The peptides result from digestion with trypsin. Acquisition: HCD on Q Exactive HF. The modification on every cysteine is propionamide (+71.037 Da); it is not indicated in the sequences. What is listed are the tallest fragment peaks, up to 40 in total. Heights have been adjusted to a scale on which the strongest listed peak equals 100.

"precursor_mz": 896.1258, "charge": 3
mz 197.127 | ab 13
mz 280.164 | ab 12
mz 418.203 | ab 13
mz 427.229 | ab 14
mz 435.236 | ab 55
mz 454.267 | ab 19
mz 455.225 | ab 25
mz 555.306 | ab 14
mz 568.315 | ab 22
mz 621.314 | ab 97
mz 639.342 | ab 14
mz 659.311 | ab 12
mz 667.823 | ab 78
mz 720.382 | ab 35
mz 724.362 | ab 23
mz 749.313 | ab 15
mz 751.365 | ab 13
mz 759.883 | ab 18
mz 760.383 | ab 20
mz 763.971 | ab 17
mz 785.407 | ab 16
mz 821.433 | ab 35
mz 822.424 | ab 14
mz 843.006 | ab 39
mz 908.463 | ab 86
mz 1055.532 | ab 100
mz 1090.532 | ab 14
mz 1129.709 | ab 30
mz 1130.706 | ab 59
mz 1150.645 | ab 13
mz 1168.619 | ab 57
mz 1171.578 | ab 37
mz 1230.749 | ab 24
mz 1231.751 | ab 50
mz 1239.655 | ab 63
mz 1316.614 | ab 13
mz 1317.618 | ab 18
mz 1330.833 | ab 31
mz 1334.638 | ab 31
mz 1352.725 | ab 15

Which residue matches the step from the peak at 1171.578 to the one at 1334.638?
The distance between the peaks is 163.060, which fits the residue mass of tyrosine (Y), 163.063.

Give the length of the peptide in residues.
23 residues.

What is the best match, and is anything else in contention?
{"EPVFLAQTNGNYLALFSTVWPYR": "99%"}

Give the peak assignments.
int PV 197.127, y3-NH3+ 418.203, y3+ 435.236, b4-H2O+ 455.225, b5-H2O+ 568.315, y4+ 621.314, b6-H2O+ 639.342, y5+ 720.382, y6+ 821.433, y7+ 908.463, y8+ 1055.532, y9+ 1168.619, b11+ 1171.578, y10+ 1239.655, b12-H2O+ 1316.614, b12-NH3+ 1317.618, b12+ 1334.638, y11+ 1352.725

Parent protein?
WD repeat-containing protein 25 (WDR25, Q64LD2), residues 438 to 460.

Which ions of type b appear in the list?
b11 and b12.

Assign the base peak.
m/z 1055.532 is y8+: the last 8 residues (FSTVWPYR), charge 1+.

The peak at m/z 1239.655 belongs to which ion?
What appears at m/z 1239.655 is y10+, namely the last 10 residues (ALFSTVWPYR), charge 1+.